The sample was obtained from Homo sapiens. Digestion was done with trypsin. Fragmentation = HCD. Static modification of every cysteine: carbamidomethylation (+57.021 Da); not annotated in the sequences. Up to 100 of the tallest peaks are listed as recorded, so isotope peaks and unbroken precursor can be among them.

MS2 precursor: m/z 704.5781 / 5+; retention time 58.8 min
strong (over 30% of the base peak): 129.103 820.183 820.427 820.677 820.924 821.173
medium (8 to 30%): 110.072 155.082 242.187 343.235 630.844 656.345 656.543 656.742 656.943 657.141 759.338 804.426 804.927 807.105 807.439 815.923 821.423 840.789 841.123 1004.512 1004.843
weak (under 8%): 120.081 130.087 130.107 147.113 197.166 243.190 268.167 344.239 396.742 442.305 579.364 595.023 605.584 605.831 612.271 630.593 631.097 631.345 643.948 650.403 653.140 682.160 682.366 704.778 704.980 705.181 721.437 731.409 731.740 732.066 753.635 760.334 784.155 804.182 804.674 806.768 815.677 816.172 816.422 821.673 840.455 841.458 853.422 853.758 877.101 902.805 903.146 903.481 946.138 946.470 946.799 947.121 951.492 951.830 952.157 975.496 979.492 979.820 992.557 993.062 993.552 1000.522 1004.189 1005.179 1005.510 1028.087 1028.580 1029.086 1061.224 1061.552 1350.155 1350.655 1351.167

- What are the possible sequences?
  1. IKPGISAM[Oxidation]ADTPEHASDYLRPLLSFAAAHVPVK (99%)

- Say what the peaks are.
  [(147.113, "y(1)"), (343.235, "y(3)"), (442.305, "y(4)"), (579.364, "y(5)"), (650.403, "y(6)"), (721.437, "y(7)"), (396.742, "y(8)²⁺"), (992.557, "y(18)²⁺"), (1028.087, "y(19)²⁺"), (731.409, "y(20)³⁺"), (806.768, "y(22)³⁺"), (840.455, "y(23)³⁺"), (951.492, "y(26)³⁺"), (656.345, "y(31)⁵⁺"), (242.187, "b(2)"), (1000.522, "b(10)"), (129.103, "y(1)-H2O"), (130.087, "y(1)-NH3"), (110.072, "H immonium"), (120.081, "F immonium"), (130.107, "y(1)-H2O isotope"), (243.190, "b(2) isotope"), (344.239, "y(3) isotope"), (656.543, "y(31)⁵⁺ isotope"), (656.742, "y(31)⁵⁺ 2nd isotope"), (656.943, "y(31)⁵⁺ 3rd isotope"), (731.740, "y(20)³⁺ isotope"), (807.105, "y(22)³⁺ isotope"), (807.439, "y(22)³⁺ 2nd isotope"), (840.789, "y(23)³⁺ isotope"), (841.123, "y(23)³⁺ 2nd isotope"), (841.458, "y(23)³⁺ 3rd isotope"), (951.830, "y(26)³⁺ isotope"), (952.157, "y(26)³⁺ 2nd isotope"), (993.062, "y(18)²⁺ isotope"), (1028.580, "y(19)²⁺ isotope"), (1029.086, "y(19)²⁺ 2nd isotope")]